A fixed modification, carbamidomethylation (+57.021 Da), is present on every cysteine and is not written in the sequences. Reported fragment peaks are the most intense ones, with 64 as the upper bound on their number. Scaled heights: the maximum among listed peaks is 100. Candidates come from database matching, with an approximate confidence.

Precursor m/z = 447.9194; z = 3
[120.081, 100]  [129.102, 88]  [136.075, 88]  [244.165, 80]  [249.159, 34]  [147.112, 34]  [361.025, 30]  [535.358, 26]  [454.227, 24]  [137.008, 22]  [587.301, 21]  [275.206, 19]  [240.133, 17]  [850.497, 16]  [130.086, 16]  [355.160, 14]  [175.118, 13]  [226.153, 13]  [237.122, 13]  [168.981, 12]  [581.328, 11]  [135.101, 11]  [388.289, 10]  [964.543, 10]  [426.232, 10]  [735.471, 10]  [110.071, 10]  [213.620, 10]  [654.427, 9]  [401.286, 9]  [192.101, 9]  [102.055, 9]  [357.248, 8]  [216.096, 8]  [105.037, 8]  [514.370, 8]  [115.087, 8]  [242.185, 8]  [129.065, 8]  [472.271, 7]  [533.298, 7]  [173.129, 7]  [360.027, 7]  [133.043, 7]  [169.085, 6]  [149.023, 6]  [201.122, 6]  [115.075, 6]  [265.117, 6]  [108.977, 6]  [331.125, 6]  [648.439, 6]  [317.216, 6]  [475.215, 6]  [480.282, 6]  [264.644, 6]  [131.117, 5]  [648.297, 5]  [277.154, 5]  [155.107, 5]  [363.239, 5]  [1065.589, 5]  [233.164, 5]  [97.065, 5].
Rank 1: LYTNDSIFLKK
Match probability: 99%
Elemental formula: C63H100N14O18 | Error: +1.8 ppm | Intensity explained: 49% | Backbone bonds with an ion: 9 of 10 | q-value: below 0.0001 | Residues the ladder does not order: L1-Y2
Identified fragments: 120.08 (immonium F) | 129.10 (y_1-H2O) | 130.09 (y_1-NH3) | 136.08 (immonium Y) | 147.11 (y_1) | 249.16 (a_2) | 275.21 (y_2) | 277.15 (b_2) | 331.13 (internal TND) | 388.29 (y_3) | 475.22 (b_4-NH3) | 533.30 (y_9^2) | 535.36 (y_4) | 648.44 (y_5) | 735.47 (y_6) | 850.50 (y_7) | 964.54 (y_8) | 1065.59 (y_9)

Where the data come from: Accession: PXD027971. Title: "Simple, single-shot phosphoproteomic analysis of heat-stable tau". Species listed for the study: Macaca mulatta and Rattus norvegicus. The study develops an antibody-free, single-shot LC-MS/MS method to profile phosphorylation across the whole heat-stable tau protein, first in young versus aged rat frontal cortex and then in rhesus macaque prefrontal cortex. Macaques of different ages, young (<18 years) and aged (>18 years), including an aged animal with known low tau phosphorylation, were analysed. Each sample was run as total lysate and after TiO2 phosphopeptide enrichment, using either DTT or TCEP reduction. Sample conditions: material: dorsolateral prefrontal cortex; time: 15.5 years of age; age group: young; extract: heat-stable fraction, total lysate (unenriched). Protease for the digest: trypsin. Data were collected on Q Exactive.